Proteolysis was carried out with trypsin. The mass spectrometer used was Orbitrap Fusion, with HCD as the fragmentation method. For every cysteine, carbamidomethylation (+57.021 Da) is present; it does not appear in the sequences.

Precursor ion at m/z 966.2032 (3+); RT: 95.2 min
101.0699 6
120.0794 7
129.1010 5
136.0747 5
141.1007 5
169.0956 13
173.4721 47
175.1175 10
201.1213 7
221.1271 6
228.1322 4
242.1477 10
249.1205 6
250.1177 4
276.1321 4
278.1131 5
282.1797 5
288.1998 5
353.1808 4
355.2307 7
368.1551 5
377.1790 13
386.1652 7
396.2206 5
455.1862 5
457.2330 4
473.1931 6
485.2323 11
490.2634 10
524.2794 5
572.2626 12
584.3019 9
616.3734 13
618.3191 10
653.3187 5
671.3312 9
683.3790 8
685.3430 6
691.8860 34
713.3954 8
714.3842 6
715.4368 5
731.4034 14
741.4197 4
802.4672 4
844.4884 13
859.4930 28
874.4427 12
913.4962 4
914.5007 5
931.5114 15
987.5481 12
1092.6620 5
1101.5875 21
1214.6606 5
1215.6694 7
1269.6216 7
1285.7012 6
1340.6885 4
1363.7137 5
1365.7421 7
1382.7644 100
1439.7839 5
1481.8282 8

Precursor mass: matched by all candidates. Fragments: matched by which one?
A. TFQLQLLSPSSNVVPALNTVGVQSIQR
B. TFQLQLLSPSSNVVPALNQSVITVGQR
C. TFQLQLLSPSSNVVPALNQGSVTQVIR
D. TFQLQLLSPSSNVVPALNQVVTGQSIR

The peptide is TFQLQLLSPSSNVVPALNQGSVTQVIR (C). Matched fragment ions of the b and y series: 15 for A, 16 for B, 20 for C and 17 for D.

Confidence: 99%
Fragment assignments:
1382.7644 y13
691.8860 y13²⁺
859.4930 y8
1101.5875 y10
931.5114 b8
731.4034 b6
844.4884 b7
616.3734 y5
377.1790 b3
169.0956 internal PA
987.5481 y9
485.2323 internal PSSNV
618.3191 b5
175.1175 y1
490.2634 b4
242.1477 internal QL
584.3019 internal PSSNVV
683.3790 y13-NH3²⁺
1481.8282 y14
713.3954 b6-H2O
120.0794 imm. F
355.2307 internal LQL
1365.7421 y13-NH3
201.1213 internal LS
386.1652 internal PSSN
714.3842 b6-NH3
101.0699 imm. Q
1285.7012 y12
221.1271 a2
249.1205 b2
524.2794 internal PALNQ
282.1797 internal PAL
715.4368 y6
141.1007 internal PA-CO
396.2206 internal PALN
288.1998 y2
913.4962 b8-H2O
228.1322 internal LN
802.4672 y7
741.4197 y14²⁺
276.1321 internal FQ